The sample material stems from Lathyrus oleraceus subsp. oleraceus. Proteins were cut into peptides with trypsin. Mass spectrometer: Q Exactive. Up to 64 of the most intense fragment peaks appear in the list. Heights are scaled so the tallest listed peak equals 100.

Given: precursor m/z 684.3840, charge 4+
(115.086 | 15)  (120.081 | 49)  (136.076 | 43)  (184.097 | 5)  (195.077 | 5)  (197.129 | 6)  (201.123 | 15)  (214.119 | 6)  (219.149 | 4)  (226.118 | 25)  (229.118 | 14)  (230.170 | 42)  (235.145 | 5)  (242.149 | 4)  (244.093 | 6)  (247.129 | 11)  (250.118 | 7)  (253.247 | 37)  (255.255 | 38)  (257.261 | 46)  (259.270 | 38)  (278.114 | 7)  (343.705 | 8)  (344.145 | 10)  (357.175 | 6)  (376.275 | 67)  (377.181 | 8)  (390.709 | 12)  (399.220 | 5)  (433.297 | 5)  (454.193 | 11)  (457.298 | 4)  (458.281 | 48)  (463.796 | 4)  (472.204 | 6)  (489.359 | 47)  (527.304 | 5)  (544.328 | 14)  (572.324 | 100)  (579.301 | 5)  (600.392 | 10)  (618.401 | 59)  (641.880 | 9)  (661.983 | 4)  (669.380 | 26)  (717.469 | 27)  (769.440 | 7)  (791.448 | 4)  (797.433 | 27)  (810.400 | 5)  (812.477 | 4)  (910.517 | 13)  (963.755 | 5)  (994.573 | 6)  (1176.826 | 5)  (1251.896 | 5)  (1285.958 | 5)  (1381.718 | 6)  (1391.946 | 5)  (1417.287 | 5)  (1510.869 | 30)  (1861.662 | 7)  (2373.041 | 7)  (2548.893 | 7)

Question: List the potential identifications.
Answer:
  [TMT6plex]-K[Succinyl]NPQLQDLDIFVNYVEIK[TMT6plex] - 90%

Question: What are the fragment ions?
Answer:
ion	m/z
y_1+	376.275
y_2+	489.359
y_3+	618.401
y_4+	717.469
y_6+	994.573
y_11++	791.448
b_1+	458.281
b_2+	572.324
b_3+	669.380
b_4+	797.433
b_4++	399.220
b_5+	910.517
b_9+	1381.718
y_3-H2O+	600.392
b_4-NH3++	390.709
a_2+	544.328
a_4+	769.440
internal-DL-CO	201.123
internal-VN	214.119
internal-PQ	226.118
internal-DL	229.118
internal-QL	242.149
internal-QD	244.093
internal-NY-CO	250.118
internal-NY	278.114
internal-DLD	344.145
internal-LQD	357.175
internal-VNY	377.181
internal-QDLD	472.204
Imm-F	120.081
Imm-Y	136.076
whole tag	230.170